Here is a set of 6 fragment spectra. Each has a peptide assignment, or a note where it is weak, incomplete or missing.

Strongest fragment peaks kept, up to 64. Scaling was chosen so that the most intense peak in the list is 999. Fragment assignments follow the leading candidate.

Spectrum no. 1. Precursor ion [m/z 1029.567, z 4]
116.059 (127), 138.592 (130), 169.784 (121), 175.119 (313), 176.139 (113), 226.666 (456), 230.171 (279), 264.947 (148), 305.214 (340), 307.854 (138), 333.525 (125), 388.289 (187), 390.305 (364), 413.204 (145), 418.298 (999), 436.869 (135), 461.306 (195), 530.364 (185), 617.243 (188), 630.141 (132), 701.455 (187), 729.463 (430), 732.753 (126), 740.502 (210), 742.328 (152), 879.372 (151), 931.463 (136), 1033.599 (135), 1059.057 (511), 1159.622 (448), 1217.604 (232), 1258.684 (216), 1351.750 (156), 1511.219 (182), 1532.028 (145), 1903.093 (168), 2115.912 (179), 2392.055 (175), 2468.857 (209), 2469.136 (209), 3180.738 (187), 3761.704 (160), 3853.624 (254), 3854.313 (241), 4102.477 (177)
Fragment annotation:
175.119: y1
305.214: intact tag
390.305: a1
413.204: int(PSVE)
418.298: b1
701.455: b4
729.463: y6
740.502: int(PK(tmtpro)PL)
1059.057: y16(2+)
1159.622: b8
1217.604: y10
1258.684: b9
Peptide matches:
1) (tmtpro)-LPSVEEAEVPK(tmtpro)PLPPASK(tmtpro)DEDEDIQSILR picked at isotope +1 (prob. 0.90)
Formula: C164[13C]21H304N38[15N]6O59

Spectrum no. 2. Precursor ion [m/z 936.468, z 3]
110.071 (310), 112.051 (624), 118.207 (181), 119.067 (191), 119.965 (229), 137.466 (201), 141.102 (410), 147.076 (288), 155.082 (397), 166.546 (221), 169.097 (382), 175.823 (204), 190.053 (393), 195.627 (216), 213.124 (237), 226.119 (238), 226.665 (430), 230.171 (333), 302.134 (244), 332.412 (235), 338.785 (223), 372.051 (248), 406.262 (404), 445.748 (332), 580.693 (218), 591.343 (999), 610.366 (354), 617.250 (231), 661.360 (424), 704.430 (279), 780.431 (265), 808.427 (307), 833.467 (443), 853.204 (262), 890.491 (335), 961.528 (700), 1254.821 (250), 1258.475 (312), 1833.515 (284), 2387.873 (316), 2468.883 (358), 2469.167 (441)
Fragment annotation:
110.071: immonium H
226.119: int(GAP)
406.262: b1
591.343: b3
704.430: b4
833.467: b5
890.491: b6
961.528: b7
Peptide matches:
1) (tmtpro)-TGQLEGAPAPGPAASPQTLDHSGATAT (prob. 0.60)
2) another sequence or form (prob. 0.40)

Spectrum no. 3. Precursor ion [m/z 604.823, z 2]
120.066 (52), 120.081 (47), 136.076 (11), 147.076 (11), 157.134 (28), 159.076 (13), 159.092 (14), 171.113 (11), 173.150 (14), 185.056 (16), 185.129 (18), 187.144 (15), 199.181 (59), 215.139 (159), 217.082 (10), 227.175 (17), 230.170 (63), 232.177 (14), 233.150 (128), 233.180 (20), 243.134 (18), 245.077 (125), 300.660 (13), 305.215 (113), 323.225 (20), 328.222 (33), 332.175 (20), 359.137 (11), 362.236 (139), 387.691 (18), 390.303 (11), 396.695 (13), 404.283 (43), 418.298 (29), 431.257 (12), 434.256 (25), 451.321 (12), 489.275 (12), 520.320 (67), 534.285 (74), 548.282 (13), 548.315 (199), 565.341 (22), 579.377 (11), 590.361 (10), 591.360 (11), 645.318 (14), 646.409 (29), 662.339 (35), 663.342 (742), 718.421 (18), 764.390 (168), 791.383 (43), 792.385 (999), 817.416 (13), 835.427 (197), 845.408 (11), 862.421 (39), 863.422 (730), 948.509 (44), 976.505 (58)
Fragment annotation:
120.066: y1
157.134: int(AL-28)
159.092: immonium W
185.129: int(AL)
199.181: int(LL-28)
215.139: y2-18
217.082: int(DE-28)
227.175: int(LL)
233.150: y2
245.077: int(DE)
305.215: intact tag
328.222: y3-18
362.236: b1
520.320: a2
548.315: b2
663.342: b3
764.390: a4
792.385: b4
835.427: a5
845.408: b5-18
863.422: b5
948.509: a6
976.505: b6
Peptide matches:
1) (tmtpro)-GWDEALLT (prob. 0.99)
Formula: C49[13C]7H86N10[15N]2O17; Specificity: one end was not made by the enzyme

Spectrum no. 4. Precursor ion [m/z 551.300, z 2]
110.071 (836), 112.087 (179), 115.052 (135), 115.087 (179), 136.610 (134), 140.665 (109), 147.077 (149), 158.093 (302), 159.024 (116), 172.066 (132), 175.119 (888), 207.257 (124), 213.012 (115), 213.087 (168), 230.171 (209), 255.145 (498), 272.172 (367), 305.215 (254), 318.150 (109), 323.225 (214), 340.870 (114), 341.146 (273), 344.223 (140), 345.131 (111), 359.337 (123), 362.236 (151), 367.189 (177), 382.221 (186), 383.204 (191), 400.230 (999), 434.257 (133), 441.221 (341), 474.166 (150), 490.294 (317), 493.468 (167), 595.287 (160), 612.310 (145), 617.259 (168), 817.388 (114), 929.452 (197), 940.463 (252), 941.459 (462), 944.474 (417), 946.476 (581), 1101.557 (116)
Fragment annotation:
112.087: immonium R-17
158.093: y1-17
175.119: y1
255.145: y2-17
272.172: y2
305.215: intact tag
341.146: int(QPD)
362.236: b1
382.221: y3-18
383.204: y3-17
400.230: y3
490.294: b2
595.287: y5-17
612.310: y5
Peptide matches:
1) (tmtpro)-GQPDQPR (prob. 0.98)
Formula: C40[13C]7H77N13[15N]2O15; Specificity: one end was not made by the enzyme

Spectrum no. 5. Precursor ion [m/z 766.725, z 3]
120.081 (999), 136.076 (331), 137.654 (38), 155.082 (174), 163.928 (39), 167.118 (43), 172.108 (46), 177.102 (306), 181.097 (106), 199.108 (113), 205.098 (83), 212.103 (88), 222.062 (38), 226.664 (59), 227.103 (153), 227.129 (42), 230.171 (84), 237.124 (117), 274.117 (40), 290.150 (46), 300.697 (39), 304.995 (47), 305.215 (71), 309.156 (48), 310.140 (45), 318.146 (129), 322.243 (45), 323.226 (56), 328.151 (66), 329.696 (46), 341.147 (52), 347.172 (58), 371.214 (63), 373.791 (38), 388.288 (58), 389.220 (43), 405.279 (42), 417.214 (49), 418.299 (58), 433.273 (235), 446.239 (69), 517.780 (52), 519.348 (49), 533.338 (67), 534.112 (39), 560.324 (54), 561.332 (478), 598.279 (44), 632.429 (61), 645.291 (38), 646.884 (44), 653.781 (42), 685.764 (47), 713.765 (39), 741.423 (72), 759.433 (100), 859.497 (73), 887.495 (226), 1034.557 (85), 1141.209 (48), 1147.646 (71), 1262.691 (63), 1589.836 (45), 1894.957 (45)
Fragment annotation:
120.081: immonium F
136.076: immonium Y
155.082: int(PG)
177.102: int(GF-28)
181.097: int(PT-18)
199.108: int(PT)
205.098: int(GF)
212.103: int(NP)
227.103: int(PE)
237.124: y2
305.215: intact tag
310.140: int(PET-18)
318.146: int(PGY)
328.151: int(PET)
341.147: int(NPE)
389.220: int(QFI)
405.279: a1
417.214: int(PGYV)
433.273: b1
533.338: a2
561.332: b2
645.291: int(PETPGY)
741.423: b4-18
759.433: b4
859.497: a5
887.495: b5
1034.557: b6
1147.646: b7
Peptide matches:
1) (tmtpro)-QQPTQFINPETPGYVGFA (prob. 0.90)
Formula: C100[13C]7H157N23[15N]2O31; Specificity: one end was not made by the enzyme

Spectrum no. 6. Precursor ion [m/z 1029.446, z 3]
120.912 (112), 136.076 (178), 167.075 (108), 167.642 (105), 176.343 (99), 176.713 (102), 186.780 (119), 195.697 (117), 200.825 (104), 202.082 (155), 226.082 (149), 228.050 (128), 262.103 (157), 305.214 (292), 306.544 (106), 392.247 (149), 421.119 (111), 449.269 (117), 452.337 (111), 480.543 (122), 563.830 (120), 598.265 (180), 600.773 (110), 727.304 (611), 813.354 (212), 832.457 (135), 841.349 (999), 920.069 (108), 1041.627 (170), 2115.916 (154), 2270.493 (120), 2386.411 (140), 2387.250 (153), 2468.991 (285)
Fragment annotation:
136.076: immonium Y
262.103: y2
305.214: intact tag
392.247: b1
449.269: b2
598.265: b3
727.304: b4
813.354: a5
841.349: b5
Peptide matches:
1) (tmtpro)-SGC(mmts)ENPPIVSK(tmtpro)DWDNEYC(mmts)SNE (prob. 0.90)
Formula: C117[13C]14H198N28[15N]4O45S4; Specificity: one end was not made by the enzyme

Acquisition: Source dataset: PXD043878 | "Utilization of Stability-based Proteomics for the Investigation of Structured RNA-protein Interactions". Sample source (organism): Homo sapiens. The sample: strain: LNCaP; material: nuclear lysate. The digest was prepared with trypsin. Acquired on Orbitrap Exploris 480 with HCD.